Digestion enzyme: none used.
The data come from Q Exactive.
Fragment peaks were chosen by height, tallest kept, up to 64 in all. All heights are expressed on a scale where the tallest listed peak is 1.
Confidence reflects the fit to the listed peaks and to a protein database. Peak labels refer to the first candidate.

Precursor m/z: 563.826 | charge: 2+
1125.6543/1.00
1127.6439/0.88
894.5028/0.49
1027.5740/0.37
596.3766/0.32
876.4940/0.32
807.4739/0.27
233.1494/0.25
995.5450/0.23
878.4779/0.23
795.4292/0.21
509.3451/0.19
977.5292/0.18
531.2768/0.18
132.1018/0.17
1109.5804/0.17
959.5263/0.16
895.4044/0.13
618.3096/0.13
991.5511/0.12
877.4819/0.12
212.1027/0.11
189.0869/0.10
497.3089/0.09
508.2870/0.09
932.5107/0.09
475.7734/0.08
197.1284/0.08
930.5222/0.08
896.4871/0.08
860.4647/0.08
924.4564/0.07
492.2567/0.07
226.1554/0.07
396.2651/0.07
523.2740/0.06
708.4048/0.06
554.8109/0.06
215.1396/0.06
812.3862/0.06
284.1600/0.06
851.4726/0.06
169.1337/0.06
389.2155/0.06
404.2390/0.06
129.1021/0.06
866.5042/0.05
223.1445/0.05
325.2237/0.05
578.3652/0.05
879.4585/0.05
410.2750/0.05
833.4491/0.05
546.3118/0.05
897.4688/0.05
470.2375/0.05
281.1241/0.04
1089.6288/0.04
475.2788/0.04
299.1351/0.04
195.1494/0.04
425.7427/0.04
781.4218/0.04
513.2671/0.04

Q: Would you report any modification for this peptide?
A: The answer is no.

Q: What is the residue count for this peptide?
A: It contains 11 residues.

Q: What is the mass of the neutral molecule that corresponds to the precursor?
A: Taking the proton mass 1.00728 off the m/z and then multiplying by 2 gives 1125.637 Da.

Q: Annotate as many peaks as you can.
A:
y1: 132.1018
a2: 169.1337
int. ST: 189.0869
b2: 197.1284
int. PN: 212.1027
y2-H2O: 215.1396
int. PK: 226.1554
y2: 233.1494
int. SPN-H2O: 281.1241
int. SPN: 299.1351
b3: 325.2237
b8(2+): 404.2390
int. PKAL: 410.2750
int. PKALS: 497.3089
b5: 509.3451
y5-H2O: 513.2671
y5: 531.2768
b6-H2O: 578.3652
b6: 596.3766
y6: 618.3096
b8: 807.4739
a9: 866.5042
b9-H2O: 876.4940
b9-NH3: 877.4819
b9: 894.5028
y9: 930.5222
b10: 995.5450
y10: 1027.5740

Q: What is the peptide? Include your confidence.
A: VPKALSPNSTI
Estimated confidence: confident, 99%

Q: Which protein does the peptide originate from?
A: SUN domain-containing protein 2 (SUN2, Q9UH99), residues 629 to 639.

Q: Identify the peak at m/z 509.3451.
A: m/z 509.3451 is identified as b5, representing the first 5 residues (VPKAL), charge 1+.

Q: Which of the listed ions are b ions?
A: b2, b3, b5, b6, b8, b9 and b10.

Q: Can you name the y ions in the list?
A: y1, y2, y5, y6, y9 and y10.